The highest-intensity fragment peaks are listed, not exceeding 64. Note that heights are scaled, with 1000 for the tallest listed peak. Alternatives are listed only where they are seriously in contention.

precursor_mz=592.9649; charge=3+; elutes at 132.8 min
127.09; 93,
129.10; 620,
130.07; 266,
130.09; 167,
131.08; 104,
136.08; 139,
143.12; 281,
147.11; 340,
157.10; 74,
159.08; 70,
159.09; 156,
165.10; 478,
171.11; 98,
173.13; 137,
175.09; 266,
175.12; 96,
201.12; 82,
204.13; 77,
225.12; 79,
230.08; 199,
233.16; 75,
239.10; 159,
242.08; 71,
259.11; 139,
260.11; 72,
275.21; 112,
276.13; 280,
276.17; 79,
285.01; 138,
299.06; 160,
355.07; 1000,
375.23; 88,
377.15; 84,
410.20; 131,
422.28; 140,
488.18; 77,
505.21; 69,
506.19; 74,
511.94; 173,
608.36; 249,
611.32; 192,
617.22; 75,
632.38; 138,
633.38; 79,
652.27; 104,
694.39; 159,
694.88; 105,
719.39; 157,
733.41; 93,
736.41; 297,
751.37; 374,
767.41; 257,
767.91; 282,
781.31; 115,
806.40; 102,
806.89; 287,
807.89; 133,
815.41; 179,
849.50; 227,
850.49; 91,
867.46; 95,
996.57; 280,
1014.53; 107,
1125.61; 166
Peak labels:
129.10 → y1-H2O
130.09 → y1-NH3
147.11 → y1
159.09 → immonium W
259.11 → b2-NH3
275.21 → y2
276.13 → b2
377.15 → int. DNF
422.28 → y3
488.18 → b4-NH3
505.21 → b4
608.36 → y4
652.27 → b5
719.39 → y5-NH3
736.41 → y5
751.37 → y11(2+)
781.31 → b6
806.40 → y12-H2O(2+)
806.89 → b12-H2O(2+)
815.41 → y12(2+)
849.50 → y6
996.57 → y7
1125.61 → y8
Candidates, best first:
  FQDNFEFIQWFKK: confident
Mods: none
Calculated monoisotopic mass: 1775.8671 Da
Mass error: +3.2 ppm
Protein match: Microtubule-associated protein RP/EB family member 3 (MAPRE3, Q9UPY8)
Measured neutral mass: 1775.873 Da
Order not fixed by the main ion series: D3-N4

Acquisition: Sample organism: Homo sapiens. Experimental condition: material: glioblastoma cell line cells. Ions fragmented via HCD.